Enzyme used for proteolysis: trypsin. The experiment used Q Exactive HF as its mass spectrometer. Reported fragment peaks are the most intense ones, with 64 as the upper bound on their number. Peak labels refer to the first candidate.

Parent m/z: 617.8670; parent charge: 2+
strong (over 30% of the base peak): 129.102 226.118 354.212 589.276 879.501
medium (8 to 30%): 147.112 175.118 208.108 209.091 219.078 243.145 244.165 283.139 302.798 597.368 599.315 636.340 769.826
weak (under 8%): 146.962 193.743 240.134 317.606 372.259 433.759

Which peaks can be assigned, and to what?
147.112	y1 +K
244.165	y2 +P
372.259	y3 +K
597.368	y5 +PQ
879.501	y8 +PGQ
129.102	y1-H2O
283.139	PGQ internal
354.212	PQK internal
636.340	PGQPQK internal

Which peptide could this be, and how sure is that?
- LNKPGQPQKPK | very strong, 99%

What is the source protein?
Outer membrane lipoprotein RcsF (rcsF, B4F247, Proteus mirabilis), residues 36 to 46.

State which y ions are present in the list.
y1, y2, y3, y5 and y8.